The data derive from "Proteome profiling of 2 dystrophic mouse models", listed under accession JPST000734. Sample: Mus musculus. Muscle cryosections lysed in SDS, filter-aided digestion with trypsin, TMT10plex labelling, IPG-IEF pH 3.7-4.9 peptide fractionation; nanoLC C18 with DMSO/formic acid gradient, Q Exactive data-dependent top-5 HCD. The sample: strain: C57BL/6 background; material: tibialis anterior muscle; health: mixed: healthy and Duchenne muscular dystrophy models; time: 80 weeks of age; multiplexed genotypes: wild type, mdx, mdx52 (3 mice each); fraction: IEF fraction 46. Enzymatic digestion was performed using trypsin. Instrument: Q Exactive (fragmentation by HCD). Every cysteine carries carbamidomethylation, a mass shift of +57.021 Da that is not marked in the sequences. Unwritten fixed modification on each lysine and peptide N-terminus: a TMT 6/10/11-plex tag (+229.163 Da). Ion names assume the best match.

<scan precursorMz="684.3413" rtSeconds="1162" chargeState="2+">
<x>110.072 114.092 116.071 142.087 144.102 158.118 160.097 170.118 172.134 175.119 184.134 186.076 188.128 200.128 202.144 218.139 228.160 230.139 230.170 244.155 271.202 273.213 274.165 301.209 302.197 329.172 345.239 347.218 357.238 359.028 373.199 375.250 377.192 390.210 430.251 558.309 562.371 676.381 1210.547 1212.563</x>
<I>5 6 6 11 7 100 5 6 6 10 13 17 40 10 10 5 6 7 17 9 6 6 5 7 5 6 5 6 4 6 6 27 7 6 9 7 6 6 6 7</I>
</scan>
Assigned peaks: {"175.119": "y1+ +R", "390.210": "y3+ +NT", "301.209": "b1+ +A", "430.251": "b2+ +E", "558.309": "b3+ +Q", "273.213": "a1+", "230.170": "tag ion"}
Possible peptides:
1. AEQTW[+3.9949]ENTR (40%)
Measured neutral mass: 1366.668 Da